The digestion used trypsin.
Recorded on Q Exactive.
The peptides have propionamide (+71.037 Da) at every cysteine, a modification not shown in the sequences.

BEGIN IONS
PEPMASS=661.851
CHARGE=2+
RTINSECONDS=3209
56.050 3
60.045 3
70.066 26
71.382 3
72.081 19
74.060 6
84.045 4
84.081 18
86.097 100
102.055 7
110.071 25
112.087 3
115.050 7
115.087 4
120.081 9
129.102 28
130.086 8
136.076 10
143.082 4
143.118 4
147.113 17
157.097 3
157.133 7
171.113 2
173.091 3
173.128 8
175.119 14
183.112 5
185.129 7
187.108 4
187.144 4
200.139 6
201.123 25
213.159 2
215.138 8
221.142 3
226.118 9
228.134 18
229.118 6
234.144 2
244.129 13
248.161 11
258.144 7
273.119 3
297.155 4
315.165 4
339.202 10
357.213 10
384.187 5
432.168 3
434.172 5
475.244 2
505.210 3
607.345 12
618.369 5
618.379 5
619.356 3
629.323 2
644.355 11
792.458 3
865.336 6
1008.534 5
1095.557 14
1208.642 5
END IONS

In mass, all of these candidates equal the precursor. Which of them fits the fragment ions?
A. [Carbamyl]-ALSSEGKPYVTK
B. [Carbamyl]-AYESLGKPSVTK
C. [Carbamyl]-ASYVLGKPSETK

A - [Carbamyl]-ALSSEGKPYVTK.

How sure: probable, 85%
Identified fragments: {"y1+ +K": 147.113, "y2+ +T": 248.161, "y5+ +PYV": 607.345, "y7+ +GK": 792.458, "y9+ +SE": 1008.534, "y10+ +S": 1095.557, "y11+ +L": 1208.642, "b1+ +[Carbamyl]-A": 115.050, "b2+ +L": 228.134, "b3+ +S": 315.165, "y1-H2O+": 129.102, "y1-NH3+": 130.086, "b3-H2O+": 297.155, "b4-H2O+": 384.187, "a2+": 200.139, "internal LS-CO": 173.128, "internal LS-H2O": 183.112, "internal LS": 201.123, "imm(S)": 60.045, "imm(P)": 70.066, "imm(V)": 72.081, "imm(T)": 74.060, "imm(E-H2O)": 84.045, "imm(K-NH3)": 84.081, "imm(L/I)": 86.097, "imm(E)": 102.055, "imm(Y)": 136.076}